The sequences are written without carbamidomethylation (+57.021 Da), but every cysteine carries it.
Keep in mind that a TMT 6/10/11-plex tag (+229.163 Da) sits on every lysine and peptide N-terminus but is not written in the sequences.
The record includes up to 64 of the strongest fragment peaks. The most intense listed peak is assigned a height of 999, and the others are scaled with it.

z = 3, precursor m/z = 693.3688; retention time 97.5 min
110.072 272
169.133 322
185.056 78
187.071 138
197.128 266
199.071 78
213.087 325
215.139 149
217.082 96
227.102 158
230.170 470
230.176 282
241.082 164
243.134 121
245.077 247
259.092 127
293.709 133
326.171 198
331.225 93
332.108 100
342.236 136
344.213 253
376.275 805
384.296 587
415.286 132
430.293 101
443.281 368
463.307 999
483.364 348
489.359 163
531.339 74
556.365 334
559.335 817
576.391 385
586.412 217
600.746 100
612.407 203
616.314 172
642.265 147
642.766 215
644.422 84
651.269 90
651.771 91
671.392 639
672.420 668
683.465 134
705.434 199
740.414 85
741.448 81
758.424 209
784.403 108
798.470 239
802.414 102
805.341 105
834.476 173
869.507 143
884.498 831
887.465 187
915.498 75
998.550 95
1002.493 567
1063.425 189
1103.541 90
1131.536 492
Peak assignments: 376.275 [y1 +K], 463.307 [y2 +S], 576.391 [y3 +L], 705.434 [y4 +E], 834.476 [y5 +E], 344.213 [b1 +N], 443.281 [b2 +V], 556.365 [b3 +L], 671.392 [b4 +D], 758.424 [b5 +S], 887.465 [b6 +E], 1002.493 [b7 +D], 1131.536 [b8 +E], 740.414 [b5-H2O], 415.286 [a2], 1103.541 [a8], 332.108 [internal DSE], 230.170 [tag ion]
Candidate: NVLDSEDEIEELSK - 99%
Mods: only the fixed ones; Chemical formula: C83[13C]8H150N18[15N]2O34; Precursor error: +0.6 ppm; Share of listed intensity explained: 40%; Organism: Homo sapiens; Observed mass: 2077.085 Da; Order not shown by the fragments: none

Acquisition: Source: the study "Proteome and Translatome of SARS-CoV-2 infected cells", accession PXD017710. The biological material was derived from Homo sapiens. Recorded for this sample: run type: fraction series; material: cells; fraction: 1. Proteolysis: trypsin. Peptides were fragmented with HCD and the spectra were recorded on Q Exactive HF.